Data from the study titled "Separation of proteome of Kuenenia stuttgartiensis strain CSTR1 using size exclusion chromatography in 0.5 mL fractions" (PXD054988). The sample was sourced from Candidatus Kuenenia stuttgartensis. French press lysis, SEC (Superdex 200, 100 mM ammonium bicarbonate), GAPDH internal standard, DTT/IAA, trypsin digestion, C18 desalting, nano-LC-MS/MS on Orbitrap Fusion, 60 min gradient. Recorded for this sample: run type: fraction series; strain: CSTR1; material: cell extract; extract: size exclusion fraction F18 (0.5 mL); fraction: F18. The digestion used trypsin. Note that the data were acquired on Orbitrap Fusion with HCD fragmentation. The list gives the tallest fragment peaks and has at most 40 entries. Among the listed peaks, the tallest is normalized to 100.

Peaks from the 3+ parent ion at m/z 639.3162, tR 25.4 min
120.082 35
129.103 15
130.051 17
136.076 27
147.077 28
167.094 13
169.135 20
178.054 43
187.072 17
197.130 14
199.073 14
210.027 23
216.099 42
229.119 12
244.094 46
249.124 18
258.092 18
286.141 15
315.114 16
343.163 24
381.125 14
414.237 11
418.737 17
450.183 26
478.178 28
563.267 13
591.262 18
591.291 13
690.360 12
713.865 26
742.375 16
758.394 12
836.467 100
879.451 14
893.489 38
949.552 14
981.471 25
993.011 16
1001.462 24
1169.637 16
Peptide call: [Carbamidomethyl]-GEVFPC[Carbamidomethyl]GYLPVEAGHVK (35%)
Measured neutral mass: 1914.927 Da
Ions assigned: 836.47 = y8; 418.74 = y8++; 949.55 = y9 +L; 1169.64 = y11 +GY; 713.87 = y13++ +PC[Carbamidomethyl]; 244.09 = b2 +[Carbamidomethyl]-GE; 343.16 = b3 +V; 129.10 = y1-H2O; 216.10 = a2; 315.11 = internal-PC[Carbamidomethyl]G; 381.13 = internal-C[Carbamidomethyl]GY; 478.18 = internal-PC[Carbamidomethyl]GY; 591.26 = internal-PC[Carbamidomethyl]GYL; 591.29 = internal-PVEAGH; 120.08 = Imm-F; 136.08 = Imm-Y